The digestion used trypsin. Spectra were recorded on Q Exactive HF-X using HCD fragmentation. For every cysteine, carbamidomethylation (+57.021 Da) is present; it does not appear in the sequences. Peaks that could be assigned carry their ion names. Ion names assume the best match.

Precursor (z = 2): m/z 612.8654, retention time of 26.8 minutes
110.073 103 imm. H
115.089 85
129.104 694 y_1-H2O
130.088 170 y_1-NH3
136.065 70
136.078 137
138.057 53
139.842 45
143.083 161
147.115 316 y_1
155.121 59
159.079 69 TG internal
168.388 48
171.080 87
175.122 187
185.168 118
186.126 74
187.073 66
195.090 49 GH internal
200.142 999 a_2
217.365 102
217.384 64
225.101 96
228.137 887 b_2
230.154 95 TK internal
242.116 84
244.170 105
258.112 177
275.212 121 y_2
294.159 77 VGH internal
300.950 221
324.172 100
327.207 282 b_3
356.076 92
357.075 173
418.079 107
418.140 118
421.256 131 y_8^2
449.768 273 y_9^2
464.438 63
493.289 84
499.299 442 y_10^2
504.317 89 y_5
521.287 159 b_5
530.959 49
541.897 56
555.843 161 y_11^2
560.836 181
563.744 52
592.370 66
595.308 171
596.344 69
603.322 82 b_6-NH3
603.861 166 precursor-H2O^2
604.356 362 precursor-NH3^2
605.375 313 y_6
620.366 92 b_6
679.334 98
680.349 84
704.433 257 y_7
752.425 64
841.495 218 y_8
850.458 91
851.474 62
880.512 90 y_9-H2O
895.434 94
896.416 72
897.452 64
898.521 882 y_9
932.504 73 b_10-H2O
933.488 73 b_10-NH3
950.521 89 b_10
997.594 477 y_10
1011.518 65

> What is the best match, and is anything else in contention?
1. NLVGHVTGATKK	secure, 99%

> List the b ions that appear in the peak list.
b2, b3, b5, b6 and b10.

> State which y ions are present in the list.
y1, y2, y5, y6, y7, y8, y9, y10 and y11.

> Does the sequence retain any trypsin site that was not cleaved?
1; cleavage was missed after K11.

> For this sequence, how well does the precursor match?
Calculation gives m/z 612.8566, hence an error of +14.4 ppm.